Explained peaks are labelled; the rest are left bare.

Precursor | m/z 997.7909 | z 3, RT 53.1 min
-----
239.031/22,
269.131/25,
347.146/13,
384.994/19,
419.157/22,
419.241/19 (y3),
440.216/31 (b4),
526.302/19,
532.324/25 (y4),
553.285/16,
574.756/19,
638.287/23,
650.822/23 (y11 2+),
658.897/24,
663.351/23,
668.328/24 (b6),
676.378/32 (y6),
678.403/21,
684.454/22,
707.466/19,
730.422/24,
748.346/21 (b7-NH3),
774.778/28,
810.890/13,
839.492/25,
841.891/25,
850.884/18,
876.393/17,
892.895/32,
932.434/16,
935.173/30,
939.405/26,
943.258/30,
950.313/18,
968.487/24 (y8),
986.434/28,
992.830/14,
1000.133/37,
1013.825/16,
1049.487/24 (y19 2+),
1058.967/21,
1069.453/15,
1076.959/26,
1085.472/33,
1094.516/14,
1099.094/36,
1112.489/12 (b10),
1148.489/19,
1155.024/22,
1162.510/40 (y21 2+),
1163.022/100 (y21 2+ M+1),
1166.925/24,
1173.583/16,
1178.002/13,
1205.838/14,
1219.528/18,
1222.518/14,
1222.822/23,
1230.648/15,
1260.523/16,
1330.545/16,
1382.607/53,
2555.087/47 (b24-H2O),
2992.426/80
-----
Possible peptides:
* DLPNIDPESMYTSGNGQGFEYGSLPFR, 0.90
Chemical formula: C132H191N33O45S | Mass error: +3.9 ppm | Explained intensity: 26% | Bonds covered: 9 of 26 | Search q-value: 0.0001 | Protein: TonB-linked outer membrane protein, SusC/RagA family (SAMN05444388_10231, A0A1M5IDF3) | Species: Flavobacterium johnsoniae | Observed mass: 2990.351 Da

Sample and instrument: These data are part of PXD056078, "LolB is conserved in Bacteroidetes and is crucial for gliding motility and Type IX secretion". Material from Flavobacterium johnsoniae was analysed. The proteins had been digested by trypsin. Acquisition was done on timsTOF Pro.